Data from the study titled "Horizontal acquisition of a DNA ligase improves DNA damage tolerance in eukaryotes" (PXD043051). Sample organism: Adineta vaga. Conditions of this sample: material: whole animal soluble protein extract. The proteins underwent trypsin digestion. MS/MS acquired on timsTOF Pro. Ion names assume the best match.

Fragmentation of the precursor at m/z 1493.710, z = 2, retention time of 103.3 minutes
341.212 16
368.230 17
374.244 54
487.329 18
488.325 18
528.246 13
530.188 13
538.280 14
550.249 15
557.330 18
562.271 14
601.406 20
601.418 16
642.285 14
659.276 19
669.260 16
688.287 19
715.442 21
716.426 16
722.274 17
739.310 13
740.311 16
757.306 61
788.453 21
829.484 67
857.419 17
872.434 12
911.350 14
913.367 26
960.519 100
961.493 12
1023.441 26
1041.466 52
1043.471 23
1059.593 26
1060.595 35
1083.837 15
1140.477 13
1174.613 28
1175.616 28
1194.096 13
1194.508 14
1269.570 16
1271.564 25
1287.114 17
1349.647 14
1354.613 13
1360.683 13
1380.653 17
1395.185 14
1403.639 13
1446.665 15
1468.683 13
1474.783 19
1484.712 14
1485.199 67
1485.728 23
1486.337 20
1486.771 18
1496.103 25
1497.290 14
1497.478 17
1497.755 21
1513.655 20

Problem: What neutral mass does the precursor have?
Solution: First m/z − 1.00728, then × 2: 2985.405 Da.

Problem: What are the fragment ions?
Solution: 374.244 [y4]; 487.329 [y5]; 715.442 [y7]; 829.484 [y8]; 960.519 [y9]; 1059.593 [y10]; 1174.613 [y11]; 1287.114 [y23²⁺]; 528.246 [b6]; 642.285 [b7]; 757.306 [b8]; 1041.466 [b11]; 1269.570 [b13]; 1513.655 [b15]; 739.310 [b8-H2O]; 911.350 [b10-NH3]; 1023.441 [b11-H2O]; 1484.712 [precursor-H2O²⁺]; 1485.199 [precursor-NH3²⁺]; 1175.616 [y11 M+1]

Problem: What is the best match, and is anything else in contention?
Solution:
1. AVGDANNDGNIDLDEWLDVMNDIIGGLK (prob. 98%)

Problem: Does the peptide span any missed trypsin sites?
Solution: Missed sites: 0.

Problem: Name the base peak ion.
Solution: m/z: 960.519 | Ion: y9 | Description: the last 9 residues (MNDIIGGLK), charge 1+

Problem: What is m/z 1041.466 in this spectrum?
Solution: It is b11 at m/z 1041.466: the first 11 residues (AVGDANNDGNI), charge 1+.